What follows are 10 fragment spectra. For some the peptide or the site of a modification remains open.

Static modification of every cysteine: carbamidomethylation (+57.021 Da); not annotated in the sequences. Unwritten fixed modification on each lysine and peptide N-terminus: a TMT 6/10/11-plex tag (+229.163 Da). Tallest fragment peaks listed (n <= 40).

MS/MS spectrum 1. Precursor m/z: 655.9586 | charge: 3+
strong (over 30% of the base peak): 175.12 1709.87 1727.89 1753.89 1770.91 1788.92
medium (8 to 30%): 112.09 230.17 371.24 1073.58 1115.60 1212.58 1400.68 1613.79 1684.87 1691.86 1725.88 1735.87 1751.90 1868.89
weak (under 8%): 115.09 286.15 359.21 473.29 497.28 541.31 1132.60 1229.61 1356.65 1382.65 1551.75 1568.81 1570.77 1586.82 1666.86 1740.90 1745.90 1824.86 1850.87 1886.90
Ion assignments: 175.12 is y1; 371.24 is y3; 359.21 is b1; 541.31 is y5-H3PO4; 1229.61 is b9-H3PO4; 112.09 is R-NH3 immonium; 230.17 is whole tag
Rank 1: EAS(+79.97)RESSRDTS(+79.97)PVR (prob. 35%) or EASRES(+79.97)SRDTS(+79.97)PVR (prob. 20%) or EASRESS(+79.97)RDTS(+79.97)PVR (prob. 15%) or EAS(+79.97)RESSRDT(+79.97)SPVR (prob. 5%) or anything else (prob. 25%)
Positional isomers that this scan does not fully resolve.

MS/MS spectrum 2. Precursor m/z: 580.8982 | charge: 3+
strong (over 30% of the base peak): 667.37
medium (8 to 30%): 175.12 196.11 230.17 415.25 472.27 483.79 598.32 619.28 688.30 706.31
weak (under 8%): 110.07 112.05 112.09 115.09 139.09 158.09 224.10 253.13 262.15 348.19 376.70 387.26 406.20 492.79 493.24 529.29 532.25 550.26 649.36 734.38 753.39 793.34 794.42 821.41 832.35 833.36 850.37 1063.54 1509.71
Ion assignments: 175.12 is y1; 262.15 is y2; 406.20 is y4; 493.24 is y5; 550.26 is y6; 415.25 is b3; 472.27 is b4; 529.29 is b5; 793.34 is b7; 850.37 is b8; 158.09 is y1-NH3; 532.25 is y6-H2O; 619.28 is y7-H3PO4; 706.31 is y8-H3PO4; 598.32 is b6-H3PO4; 832.35 is b8-H2O; 387.26 is a3; 112.09 is R-NH3 immonium; 230.17 is whole tag
Rank 1: GGAGGS(+79.97)PGSSS(+79.97)GSGSSR (prob. 85%) or GGAGGS(+79.97)PGSS(+79.97)SGSGSSR (prob. 10%)
Positional isomers that this scan does not fully resolve.
Molecular formula: C57[13C]4H104N21[15N]O33P2; Theoretical neutral mass: 1739.6716 Da; Share of listed intensity explained: 42%; From protein: Protein phosphatase 1 regulatory subunit 14C (PPP1R14C, Q8TAE6); Residues: 28-44

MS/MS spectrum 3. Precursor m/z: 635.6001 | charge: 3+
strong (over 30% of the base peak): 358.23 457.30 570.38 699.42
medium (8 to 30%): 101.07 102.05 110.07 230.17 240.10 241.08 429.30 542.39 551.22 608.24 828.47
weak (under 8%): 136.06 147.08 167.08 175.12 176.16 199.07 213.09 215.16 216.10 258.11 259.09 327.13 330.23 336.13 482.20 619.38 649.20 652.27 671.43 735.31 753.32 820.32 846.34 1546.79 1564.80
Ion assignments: 147.08 is y1; 358.23 is b1; 457.30 is b2; 570.38 is b3; 699.42 is b4; 828.47 is b5; 216.10 is y2-H3PO4; 482.20 is y4-H3PO4; 649.20 is y5-H3PO4; 330.23 is a1; 429.30 is a2; 542.39 is a3; 671.43 is a4; 240.10 is internal-EQ-H2O; 241.08 is internal-EE-H2O; 258.11 is internal-EQ; 259.09 is internal-EE; 101.07 is Q immonium; 102.05 is E immonium; 110.07 is H immonium; 230.17 is whole tag
Rank 1: QVIEEQTTS(+79.97)HES(+79.97)Q (prob. 80%) or QVIEEQT(+79.97)TSHES(+79.97)Q (prob. 10%) or QVIEEQTT(+79.97)SHES(+79.97)Q (prob. 5%)
Positional isomers that this scan does not fully resolve.
From protein: MAP kinase-activated protein kinase 5 (MAPKAPK5, Q8IW41); Residues: 461-473

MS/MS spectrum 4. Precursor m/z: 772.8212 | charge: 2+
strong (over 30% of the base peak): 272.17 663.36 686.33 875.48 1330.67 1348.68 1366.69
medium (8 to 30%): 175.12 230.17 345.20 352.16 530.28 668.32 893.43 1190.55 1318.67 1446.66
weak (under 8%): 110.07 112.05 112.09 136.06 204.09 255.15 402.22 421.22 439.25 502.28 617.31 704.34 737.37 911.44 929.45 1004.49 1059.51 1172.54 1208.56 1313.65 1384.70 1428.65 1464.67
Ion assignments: 175.12 is y1; 272.17 is y2; 345.20 is b1; 402.22 is b2; 530.28 is b3; 617.31 is b4; 255.15 is y2-NH3; 663.36 is y6-H3PO4; 686.33 is b5-H3PO4; 911.44 is b7-H3PO4; 502.28 is a3; 112.09 is R-NH3 immonium; 230.17 is whole tag
Rank 1: DGQSS(+79.97)PQPS(+79.97)PR (prob. 98%)
Molecular formula: C54[13C]4H96N17[15N]O27P2; Theoretical neutral mass: 1543.6272 Da; Share of listed intensity explained: 33%; From protein: F-actin-uncapping protein LRRC16A (CARMIL1, Q5VZK9); Residues: 1311-1321

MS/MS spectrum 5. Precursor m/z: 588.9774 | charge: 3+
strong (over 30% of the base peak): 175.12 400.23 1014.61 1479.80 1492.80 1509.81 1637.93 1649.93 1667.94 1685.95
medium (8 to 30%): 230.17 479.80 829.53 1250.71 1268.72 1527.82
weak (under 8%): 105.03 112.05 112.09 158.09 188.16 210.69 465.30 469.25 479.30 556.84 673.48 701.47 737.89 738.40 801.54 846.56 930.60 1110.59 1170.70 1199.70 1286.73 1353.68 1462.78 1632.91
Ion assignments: 175.12 is y1; 400.23 is y3; 701.47 is b3; 829.53 is b4; 479.30 is b5++; 1014.61 is b6; 158.09 is y1-NH3; 469.25 is y4-H3PO4; 673.48 is a3; 801.54 is a4; 112.09 is R-NH3 immonium; 230.17 is whole tag
Rank 1: GGKQQGPSS(+79.97)PQR (prob. 90%) or GGKQQGPS(+79.97)SPQR (prob. 5%)
Positional isomers that this scan does not fully resolve.
Molecular formula: C65[13C]8H124N21[15N]2O25P; Theoretical neutral mass: 1763.9085 Da; Share of listed intensity explained: 23%; From protein: Mitogen-activated protein kinase-binding protein 1 (MAPKBP1, O60336); Residues: 753-764

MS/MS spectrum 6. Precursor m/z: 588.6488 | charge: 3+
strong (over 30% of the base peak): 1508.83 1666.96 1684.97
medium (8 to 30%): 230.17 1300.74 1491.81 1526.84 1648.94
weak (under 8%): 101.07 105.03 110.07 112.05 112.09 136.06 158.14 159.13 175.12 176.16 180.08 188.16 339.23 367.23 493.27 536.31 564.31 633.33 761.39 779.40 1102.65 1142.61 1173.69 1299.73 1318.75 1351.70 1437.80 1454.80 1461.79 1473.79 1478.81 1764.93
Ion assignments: 175.12 is y1; 1102.65 is y7; 1173.69 is y8; 367.23 is b1; 1299.73 is y10-H3PO4; 493.27 is b3-H3PO4; 564.31 is b4-H3PO4; 779.40 is b6-H3PO4; 339.23 is a1; 101.07 is Q immonium; 110.07 is H immonium; 112.09 is R-NH3 immonium; 230.17 is whole tag
Rank 1: HGS(+79.97)ASQVQKQR (prob. 90%)
Molecular formula: C65[13C]8H125N22[15N]2O24P; Theoretical neutral mass: 1762.9245 Da; Share of listed intensity explained: 17%; From protein: Neurofibromin (NF1, P21359); Residues: 2815-2825

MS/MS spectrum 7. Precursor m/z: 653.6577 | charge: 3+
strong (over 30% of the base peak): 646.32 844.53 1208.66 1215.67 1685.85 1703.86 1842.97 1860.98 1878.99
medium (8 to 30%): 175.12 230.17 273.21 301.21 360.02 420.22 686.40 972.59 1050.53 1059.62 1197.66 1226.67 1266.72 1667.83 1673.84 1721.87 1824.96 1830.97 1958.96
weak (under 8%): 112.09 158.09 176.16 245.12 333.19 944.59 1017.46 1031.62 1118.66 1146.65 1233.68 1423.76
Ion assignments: 175.12 is y1; 333.19 is y3; 420.22 is y4; 646.32 is y6; 301.21 is b1; 844.53 is b4; 972.59 is b6; 1059.62 is b7; 1146.65 is b8; 158.09 is y1-NH3; 245.12 is y2-NH3; 1017.46 is y11-H3PO4; 1215.67 is b9-H3PO4; 273.21 is a1; 944.59 is a6; 1031.62 is a7; 1118.66 is a8; 1958.96 is precursor; 112.09 is R-NH3 immonium; 230.17 is whole tag
Rank 1: AAKDGASSS(+79.97)PESASR (prob. 95%)
Molecular formula: C71[13C]8H134N21[15N]2O32P; Theoretical neutral mass: 1957.9512 Da; Share of listed intensity explained: 38%; From protein: Transcription cofactor vestigial-like protein 4 (VGLL4, Q14135); Residues: 254-268

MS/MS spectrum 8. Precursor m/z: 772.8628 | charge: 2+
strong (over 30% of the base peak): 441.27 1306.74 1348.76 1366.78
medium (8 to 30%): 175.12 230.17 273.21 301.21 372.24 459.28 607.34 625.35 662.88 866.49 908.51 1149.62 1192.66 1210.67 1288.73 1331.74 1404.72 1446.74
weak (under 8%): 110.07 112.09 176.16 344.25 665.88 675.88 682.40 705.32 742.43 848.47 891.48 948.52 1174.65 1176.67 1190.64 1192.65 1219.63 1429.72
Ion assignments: 175.12 is y1; 742.43 is y6; 301.21 is b1; 372.24 is b2; 908.51 is y8-H3PO4; 441.27 is b3-H3PO4; 705.32 is b5-H3PO4; 273.21 is a1; 344.25 is a2; 112.09 is R-NH3 immonium; 230.17 is whole tag
Rank 1: AAS(+79.97)PS(+79.97)PQSVRR (prob. 50%) or AAS(+79.97)PSPQS(+79.97)VRR (prob. 45%)
Positional isomers that this scan does not fully resolve.
From protein: Serine/arginine repetitive matrix protein 1 (SRRM1, Q8IYB3); Residues: 736-746

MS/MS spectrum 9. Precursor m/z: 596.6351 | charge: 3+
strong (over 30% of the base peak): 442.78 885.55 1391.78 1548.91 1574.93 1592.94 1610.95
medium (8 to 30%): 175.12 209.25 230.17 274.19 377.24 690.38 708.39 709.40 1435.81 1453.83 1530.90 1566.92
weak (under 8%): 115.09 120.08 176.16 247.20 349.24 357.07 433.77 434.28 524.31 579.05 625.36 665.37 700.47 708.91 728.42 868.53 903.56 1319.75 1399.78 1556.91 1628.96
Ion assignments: 175.12 is y1; 274.19 is y2; 377.24 is b1; 524.31 is b2; 625.36 is b3; 700.47 is y4-H3PO4; 442.78 is y6-H3PO4++; 708.39 is b4-H3PO4; 349.24 is a1; 120.08 is F immonium; 230.17 is whole tag
Rank 1: FFTT(+79.97)PSKS(+79.97)VR (prob. 85%) or FFTT(+79.97)PS(+79.97)KSVR (prob. 15%)
Positional isomers that this scan does not fully resolve.
Molecular formula: C70[13C]8H126N16[15N]2O25P2; Theoretical neutral mass: 1786.8826 Da; Share of listed intensity explained: 23%; From protein: Ribosomal L1 domain-containing protein 1 (RSL1D1, O76021); Residues: 462-471

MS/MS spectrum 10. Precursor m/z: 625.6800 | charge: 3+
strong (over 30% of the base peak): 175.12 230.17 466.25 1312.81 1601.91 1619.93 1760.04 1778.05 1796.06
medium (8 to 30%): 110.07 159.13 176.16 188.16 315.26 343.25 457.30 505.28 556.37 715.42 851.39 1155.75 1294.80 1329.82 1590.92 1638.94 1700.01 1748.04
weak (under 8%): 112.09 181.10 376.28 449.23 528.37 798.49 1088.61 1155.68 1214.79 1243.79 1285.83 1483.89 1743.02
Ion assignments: 175.12 is y1; 466.25 is y4; 343.25 is b1; 457.30 is b2; 556.37 is b3; 798.49 is b5; 1155.75 is b6; 449.23 is y4-NH3; 315.26 is a1; 528.37 is a3; 110.07 is H immonium; 112.09 is R-NH3 immonium; 230.17 is whole tag
Rank 1: LNVLEKSS(+79.97)PGHR (prob. 90%) or LNVLEKS(+79.97)SPGHR (prob. 10%)
Positional isomers that this scan does not fully resolve.
Molecular formula: C73[13C]8H138N21[15N]2O25P; Theoretical neutral mass: 1874.0181 Da; Share of listed intensity explained: 35%; From protein: Elongation factor 1-delta (EEF1D, P29692); Residues: 112-123

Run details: The analysed material came from Homo sapiens. Enzyme used for proteolysis: trypsin. The peptides were measured on Q Exactive HF-X. The software merged each recognised isotope cluster into one peak at charge 1.